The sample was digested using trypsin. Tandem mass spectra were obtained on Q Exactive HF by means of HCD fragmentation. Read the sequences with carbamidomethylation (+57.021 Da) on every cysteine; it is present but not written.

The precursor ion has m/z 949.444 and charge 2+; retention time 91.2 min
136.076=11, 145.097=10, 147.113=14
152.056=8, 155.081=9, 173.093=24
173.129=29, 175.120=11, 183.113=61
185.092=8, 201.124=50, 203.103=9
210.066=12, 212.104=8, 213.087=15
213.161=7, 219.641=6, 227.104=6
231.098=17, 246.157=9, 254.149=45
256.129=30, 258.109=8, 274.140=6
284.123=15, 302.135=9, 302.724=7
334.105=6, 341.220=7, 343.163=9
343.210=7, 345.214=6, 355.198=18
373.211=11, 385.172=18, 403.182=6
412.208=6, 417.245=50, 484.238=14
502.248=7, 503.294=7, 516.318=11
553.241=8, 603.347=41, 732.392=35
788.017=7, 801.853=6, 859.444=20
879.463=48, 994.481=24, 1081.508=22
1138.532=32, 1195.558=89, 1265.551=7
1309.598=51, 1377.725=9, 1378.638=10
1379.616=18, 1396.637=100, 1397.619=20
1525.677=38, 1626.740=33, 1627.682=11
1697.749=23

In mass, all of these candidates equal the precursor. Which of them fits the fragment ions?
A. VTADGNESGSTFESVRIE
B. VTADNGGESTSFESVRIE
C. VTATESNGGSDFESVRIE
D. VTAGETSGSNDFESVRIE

C (VTATESNGGSDFESVRIE). How many b and y ions does each candidate match? 8 for A, 8 for B, 17 for C and 10 for D.

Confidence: almost certain
Fragment assignments: [(417.245, "y(3)"), (516.318, "y(4)"), (603.347, "y(5)"), (732.392, "y(6)"), (879.463, "y(7)"), (994.481, "y(8)"), (1081.508, "y(9)"), (1138.532, "y(10)"), (1195.558, "y(11)"), (1309.598, "y(12)"), (1396.637, "y(13)"), (1525.677, "y(14)"), (1626.740, "y(15)"), (1697.749, "y(16)"), (201.124, "b(2)"), (373.211, "b(4)"), (502.248, "b(5)"), (1378.638, "y(13)-H2O"), (1379.616, "y(13)-NH3"), (183.113, "b(2)-H2O"), (254.149, "b(3)-H2O"), (355.198, "b(4)-H2O"), (484.238, "b(5)-H2O"), (173.129, "a(2)"), (345.214, "a(4)"), (145.097, "TA-CO internal"), (155.081, "TA-H2O internal"), (173.093, "TA internal"), (203.103, "TE-CO internal"), (213.087, "TE-H2O internal"), (231.098, "TE internal"), (256.129, "TAT-H2O internal"), (274.140, "TAT internal"), (284.123, "ATE-H2O internal"), (302.135, "ATE internal"), (343.210, "SVR internal"), (403.182, "TATE internal")]